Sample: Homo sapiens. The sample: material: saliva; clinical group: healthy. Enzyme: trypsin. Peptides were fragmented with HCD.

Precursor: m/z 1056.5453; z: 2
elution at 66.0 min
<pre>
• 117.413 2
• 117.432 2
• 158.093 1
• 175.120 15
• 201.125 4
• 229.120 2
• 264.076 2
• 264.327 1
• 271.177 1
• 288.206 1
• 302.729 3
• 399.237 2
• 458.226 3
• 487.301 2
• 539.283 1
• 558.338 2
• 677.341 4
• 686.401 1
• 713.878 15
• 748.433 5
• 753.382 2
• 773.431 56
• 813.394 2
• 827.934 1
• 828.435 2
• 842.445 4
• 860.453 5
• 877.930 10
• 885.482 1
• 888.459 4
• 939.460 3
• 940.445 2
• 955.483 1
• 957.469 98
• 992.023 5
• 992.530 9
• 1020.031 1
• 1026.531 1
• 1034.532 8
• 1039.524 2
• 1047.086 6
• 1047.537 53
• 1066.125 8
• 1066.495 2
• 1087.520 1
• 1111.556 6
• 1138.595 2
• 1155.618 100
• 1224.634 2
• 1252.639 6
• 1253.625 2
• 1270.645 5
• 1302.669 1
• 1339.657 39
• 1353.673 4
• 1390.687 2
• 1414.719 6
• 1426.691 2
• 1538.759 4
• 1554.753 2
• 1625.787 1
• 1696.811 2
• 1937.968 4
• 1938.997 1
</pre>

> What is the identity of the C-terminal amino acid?
R, arginine.

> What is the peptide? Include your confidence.
EVTQVERDPGLDSQAAQLR
Match probability: 99%

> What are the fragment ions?
y1-NH3: 158.093
y1: 175.120
a2: 201.125
b2: 229.120
y2-NH3: 271.177
y2: 288.206
y3-NH3: 399.237
b4: 458.226
y4: 487.301
b5-H2O: 539.283
y5: 558.338
y6: 686.401
y13²⁺: 713.878
y7: 773.431
b15²⁺: 813.394
y15²⁺: 827.934
y15²⁺ M+1: 828.435
b7: 842.445
y8: 888.459
b8-H2O: 939.460
b8-NH3: 940.445
b8: 957.469
y18²⁺: 992.023
y18²⁺ M+1: 992.530
precursor-H2O²⁺: 1047.537
y11-NH3: 1138.595
y11: 1155.618
b11: 1224.634
y12-H2O: 1252.639
y12-NH3: 1253.625
y12: 1270.645
b12: 1339.657
b13: 1426.691
y14-NH3: 1538.759
b14: 1554.753
b15: 1625.787
b16: 1696.811
b18: 1937.968

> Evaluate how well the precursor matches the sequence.
Theory gives m/z 1056.5376; the error is then +7.3 ppm.

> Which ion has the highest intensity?
Ion y11 is the peak at m/z 1155.618: the last 11 residues (PGLDSQAAQLR), charge 1+.

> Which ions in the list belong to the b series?
b2, b4, b7, b8, b11, b12, b13, b14, b15, b16 and b18.